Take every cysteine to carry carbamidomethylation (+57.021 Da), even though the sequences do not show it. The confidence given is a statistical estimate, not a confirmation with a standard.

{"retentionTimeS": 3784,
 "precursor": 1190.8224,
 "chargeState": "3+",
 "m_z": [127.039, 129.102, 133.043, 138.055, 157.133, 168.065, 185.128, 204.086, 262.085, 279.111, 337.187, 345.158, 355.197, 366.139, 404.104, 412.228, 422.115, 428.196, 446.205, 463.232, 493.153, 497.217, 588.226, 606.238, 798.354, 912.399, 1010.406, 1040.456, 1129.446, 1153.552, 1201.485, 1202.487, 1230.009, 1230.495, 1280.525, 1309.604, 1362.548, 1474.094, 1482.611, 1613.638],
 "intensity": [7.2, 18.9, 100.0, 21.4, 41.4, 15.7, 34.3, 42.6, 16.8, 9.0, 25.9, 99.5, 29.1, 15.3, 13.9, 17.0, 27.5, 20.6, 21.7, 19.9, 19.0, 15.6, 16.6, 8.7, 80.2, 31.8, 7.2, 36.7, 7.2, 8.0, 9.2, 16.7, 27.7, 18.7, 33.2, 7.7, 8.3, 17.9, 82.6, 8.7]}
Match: AICTCPSGYTGPACSQDVDECSLGANPCEHAGK with an M+1 precursor [0.90]
Calculated monoisotopic mass: 3568.4422 Da | Cleavages seen: 11 of 32 | Protein match: Neurogenic locus notch homolog protein 1 (NOTCH1, P46531) | Neutral mass: 3569.445 Da (M+1 peak) | Residues whose order the peaks leave open: A1-I2, P6-Y9, P12-L23, G24-A25, P27-E29, H30-K33
Marked peaks:
y(4): 412.228
y(7) +PCE: 798.354
y(8) +N: 912.399
y(10) +GA: 1040.456
y(22)++: 1201.485
y(23)++ +G: 1230.009
y(24)++ +T: 1280.525
y(28)++: 1482.611
b(2) +AI: 185.128
b(3) +C: 345.158
b(4) +T: 446.205
b(5) +C: 606.238
b(9): 1010.406
y(1)-H2O: 129.102
y(28)-NH3++: 1474.094
b(4)-H2O: 428.196
b(5)-H2O: 588.226
a(2): 157.133
internal CT: 262.085
internal CTC-H2O: 404.104
internal CTC: 422.115
Imm-C(cam): 133.043

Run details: Sample organism: Homo sapiens. Cleaved with trypsin. The method of fragmentation was HCD.